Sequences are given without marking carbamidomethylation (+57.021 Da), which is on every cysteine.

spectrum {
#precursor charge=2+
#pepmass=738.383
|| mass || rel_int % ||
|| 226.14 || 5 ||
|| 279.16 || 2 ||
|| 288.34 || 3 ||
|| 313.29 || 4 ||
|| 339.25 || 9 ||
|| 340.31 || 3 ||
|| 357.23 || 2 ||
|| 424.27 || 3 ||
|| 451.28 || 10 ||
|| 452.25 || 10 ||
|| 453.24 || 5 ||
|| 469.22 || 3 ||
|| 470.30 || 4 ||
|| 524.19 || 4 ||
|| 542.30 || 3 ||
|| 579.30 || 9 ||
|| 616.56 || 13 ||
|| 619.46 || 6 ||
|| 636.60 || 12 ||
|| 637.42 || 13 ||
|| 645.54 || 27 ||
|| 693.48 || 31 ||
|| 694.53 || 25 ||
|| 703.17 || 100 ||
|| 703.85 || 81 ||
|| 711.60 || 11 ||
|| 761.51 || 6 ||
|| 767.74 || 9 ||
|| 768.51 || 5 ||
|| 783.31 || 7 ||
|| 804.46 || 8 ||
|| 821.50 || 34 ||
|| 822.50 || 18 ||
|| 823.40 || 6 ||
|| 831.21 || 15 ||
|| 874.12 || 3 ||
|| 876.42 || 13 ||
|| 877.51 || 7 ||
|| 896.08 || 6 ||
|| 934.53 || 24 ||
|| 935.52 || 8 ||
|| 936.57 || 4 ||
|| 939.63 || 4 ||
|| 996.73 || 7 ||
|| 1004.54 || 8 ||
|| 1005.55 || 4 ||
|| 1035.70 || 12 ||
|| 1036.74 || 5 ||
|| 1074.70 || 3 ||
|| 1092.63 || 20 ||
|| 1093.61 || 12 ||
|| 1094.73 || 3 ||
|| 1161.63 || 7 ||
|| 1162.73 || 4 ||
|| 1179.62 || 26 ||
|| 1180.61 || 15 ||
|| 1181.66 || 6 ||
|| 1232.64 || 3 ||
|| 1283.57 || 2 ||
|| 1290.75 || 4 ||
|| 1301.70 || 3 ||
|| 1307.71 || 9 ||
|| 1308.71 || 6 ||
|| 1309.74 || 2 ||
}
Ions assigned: y2 +LR 288.34; y3 +Y 451.28; y4 +Q 579.30; y5 +N 693.48; y6 +Q 821.50; y7 +I 934.53; y8 +T 1035.70; y9 +G 1092.63; y10 +S 1179.62; y11 +Q 1307.71; y12^2 +P 703.17; b6 542.30; b8 +IQ 783.31; b12 1301.70; y6-NH3 804.46; y9-H2O 1074.70; y10-H2O 1161.63; y11-NH3 1290.75; y11-H2O^2 645.54; b3-H2O 279.16; b5-NH3 424.27; b6-H2O 524.19; b7-H2O 637.42; y6 13C 822.50; y7 13C 935.52; y8 13C 1036.74; y9 13C 1093.61; y10-H2O 13C 1162.73; y10 13C 1180.61; y11 13C 1308.71
Ranking:
1. APQSGTIQNQYLR	firm
Mods: none; Elemental formula: C63H102N20O21; Calculated mass: 1474.7528 Da; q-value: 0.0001; Protein: Retrotransposon-derived protein PEG10 (Peg10, Q7TN75); Location: 845-857; Organism: Mus musculus; Precursor neutral mass: 1474.751 Da; Stretches of unproven order: none

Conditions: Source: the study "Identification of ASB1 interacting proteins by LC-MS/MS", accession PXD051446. The sample analysed here came from Mus musculus. Anti-ASB1 immunoprecipitation from testis lysate with protein A/G beads, SDS-PAGE, in-gel reduction, alkylation and tryptic digestion, StageTip desalting; LTQ Orbitrap Velos, CID with ion trap MS/MS, label-free quantification. Experimental condition: material: testis; treatment: anti-ASB1 immunoprecipitation; extract: immunoprecipitate, in-gel tryptic digest. The sample was digested using trypsin. Data were collected on LTQ Orbitrap Velos. Fragments were measured at unit resolution, so match them within 0.5 m/z.